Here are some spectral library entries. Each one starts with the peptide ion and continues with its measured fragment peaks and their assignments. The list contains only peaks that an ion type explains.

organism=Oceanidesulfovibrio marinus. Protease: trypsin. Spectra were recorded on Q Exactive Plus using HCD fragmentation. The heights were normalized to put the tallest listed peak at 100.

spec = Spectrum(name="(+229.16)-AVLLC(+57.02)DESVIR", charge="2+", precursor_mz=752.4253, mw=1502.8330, mz=np.array([158.092, 175.119, 230.170, 271.176, 273.212, 288.202, 301.207, 372.280, 400.275, 474.303, 513.359, 603.345, 626.443, 718.374, 743.418, 786.479, 878.404, 901.501, 991.484, 1030.541, 1099.566, 1104.572, 1117.571, 1198.632, 1203.636, 1216.650, 1329.718]), intensity=np.array([10, 100, 60, 21, 20, 8, 60, 16, 58, 35, 38, 74, 28, 8, 15, 6, 20, 42, 20, 14, 7, 30, 11, 7, 21, 12, 7]), ion=["y1-NH3", "y1", "cleaved tag", "y2-NH3", "a1", "y2", "b1", "a2", "b2", "y4", "b3", "y5", "b4", "y6", "precursor-H2O^2+", "b5", "y7", "b6", "y8", "b7", "b8-H2O", "y9", "b8", "b9-H2O", "y10", "b9", "b10"])
P(correct): 99%

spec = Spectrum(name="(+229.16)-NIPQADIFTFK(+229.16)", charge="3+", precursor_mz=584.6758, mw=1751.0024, mz=np.array([120.081, 187.071, 201.123, 221.128, 226.118, 229.118, 230.170, 231.113, 233.165, 249.123, 261.159, 262.175, 297.155, 312.699, 315.128, 344.194, 344.213, 362.206, 376.275, 377.227, 412.182, 429.302, 433.770, 457.297, 523.344, 525.267, 554.348, 606.385, 624.391, 654.414, 682.408, 753.448, 771.460, 851.444, 866.536, 868.472, 884.547, 953.565, 981.557, 999.573, 1000.580, 1128.623]), intensity=np.array([57, 3, 8, 15, 19, 2, 12, 4, 4, 11, 2, 3, 2, 2, 1, 1, 13, 1, 53, 17, 32, 11, 2, 100, 65, 3, 1, 2, 58, 2, 16, 19, 40, 2, 2, 82, 4, 1, 18, 1, 2, 1]), ion=["F immonium", "int(AD)", "int(DI-CO)", "int(FT-CO)", "int(PQ)", "int(DI)", "cleaved tag", "int(FT-H2O)", "int(IF-CO)", "int(FT)", "int(IF)", "y2^2+", "int(PQA)", "y3^2+", "int(QAD)", "int(IFT-H2O)", "b1", "int(IFT)", "y1", "y4-H2O^2+", "int(PQAD)", "a2", "y5-H2O^2+", "b2", "y2", "int(PQADI)", "b3", "y3-H2O", "y3", "a4", "b4", "b5", "y4", "b6-NH3", "y5-H2O", "b6", "y5", "a7", "b7", "y6", "y6 iso1", "b8"])
P(correct): 99%

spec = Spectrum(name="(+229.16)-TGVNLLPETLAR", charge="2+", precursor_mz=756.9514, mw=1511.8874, mz=np.array([102.055, 158.092, 175.119, 230.170, 331.217, 388.238, 460.287, 487.307, 601.352, 686.384, 714.435, 747.949, 748.444, 827.518, 1026.597, 1182.683]), intensity=np.array([12, 10, 83, 100, 21, 10, 20, 16, 13, 20, 23, 21, 27, 39, 14, 13]), ion=["E immonium", "y1-NH3", "y1", "cleaved tag", "b1", "b2", "y4", "b3", "b4", "y6", "b5", "precursor-H2O^2+", "precursor-NH3^2+", "b6", "y9", "y11"])
P(correct): 99%